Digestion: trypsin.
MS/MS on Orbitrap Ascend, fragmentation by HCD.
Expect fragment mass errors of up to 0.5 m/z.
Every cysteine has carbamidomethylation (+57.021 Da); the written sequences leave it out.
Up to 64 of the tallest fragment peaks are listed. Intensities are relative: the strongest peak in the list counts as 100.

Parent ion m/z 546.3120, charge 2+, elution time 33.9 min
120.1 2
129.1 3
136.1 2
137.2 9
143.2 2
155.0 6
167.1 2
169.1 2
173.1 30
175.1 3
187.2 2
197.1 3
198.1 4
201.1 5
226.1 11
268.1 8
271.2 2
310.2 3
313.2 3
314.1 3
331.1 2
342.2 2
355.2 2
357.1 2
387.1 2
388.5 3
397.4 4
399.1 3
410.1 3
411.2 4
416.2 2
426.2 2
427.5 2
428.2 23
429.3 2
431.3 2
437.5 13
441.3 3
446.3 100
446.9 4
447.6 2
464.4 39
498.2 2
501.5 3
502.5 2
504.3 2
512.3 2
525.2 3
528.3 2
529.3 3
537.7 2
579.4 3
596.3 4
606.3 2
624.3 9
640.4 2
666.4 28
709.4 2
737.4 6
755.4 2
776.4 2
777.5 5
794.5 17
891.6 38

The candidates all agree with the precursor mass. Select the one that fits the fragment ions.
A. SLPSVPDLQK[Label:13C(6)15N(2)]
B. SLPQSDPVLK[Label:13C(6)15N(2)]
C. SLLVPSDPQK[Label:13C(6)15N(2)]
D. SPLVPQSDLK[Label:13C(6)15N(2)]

SLPQSDPVLK[Label:13C(6)15N(2)], listed as B. Match counts for b and y ions: 7 for A, 12 for B, 6 for C and 6 for D.

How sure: 0.99
Peak assignments:
y8++ or y4-H2O 446.3
y4 464.4
y8 891.6
a2 173.1
y6 666.4
y7 794.5
y8-H2O++ 437.5
y1-H2O 137.2
y2 268.1
y1 155.0
y7-NH3 777.5
b2 201.1
y5 579.4